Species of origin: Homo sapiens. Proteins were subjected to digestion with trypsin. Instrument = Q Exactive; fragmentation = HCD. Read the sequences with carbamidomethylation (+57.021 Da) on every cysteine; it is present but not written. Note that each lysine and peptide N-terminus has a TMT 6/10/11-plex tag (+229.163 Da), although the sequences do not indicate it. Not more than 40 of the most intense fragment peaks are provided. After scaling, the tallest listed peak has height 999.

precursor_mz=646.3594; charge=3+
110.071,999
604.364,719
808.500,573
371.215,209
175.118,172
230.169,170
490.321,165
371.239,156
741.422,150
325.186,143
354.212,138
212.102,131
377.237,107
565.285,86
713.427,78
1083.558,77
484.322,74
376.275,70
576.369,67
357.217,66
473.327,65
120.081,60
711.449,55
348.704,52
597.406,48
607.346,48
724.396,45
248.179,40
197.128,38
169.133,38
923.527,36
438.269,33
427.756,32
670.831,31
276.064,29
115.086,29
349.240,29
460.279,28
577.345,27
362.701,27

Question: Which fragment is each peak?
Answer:
y1 175.118
y3 371.239
y4 484.322
y5 597.406
y6 711.449
y7 808.500
y8 923.527
y9 1083.558
b1 377.237
b2 490.321
b3 604.364
b4 741.422
b4^2+ 371.215
b5^2+ 427.756
b7^2+ 565.285
b9^2+ 670.831
y3-NH3 354.212
b4-NH3 724.396
b4-NH3^2+ 362.701
a1 349.240
a3 576.369
a4 713.427
int. PV-CO 169.133
int. PV 197.128
int. PN 212.102
int. CD 276.064
int. PNI 325.186
int. PNII 438.269
immonium H 110.071
immonium F 120.081
intact tag 230.169

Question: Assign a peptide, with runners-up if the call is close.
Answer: FINHLCDPNIIPVR
Confidence: 99%

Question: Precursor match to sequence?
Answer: Computed m/z 646.3591, giving +0.4 ppm error.

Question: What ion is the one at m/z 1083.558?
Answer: The ion observed at m/z 1083.558 is y9. It represents the last 9 residues (CDPNIIPVR), charge 1+.

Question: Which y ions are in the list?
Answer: y1, y3, y4, y5, y6, y7, y8 and y9.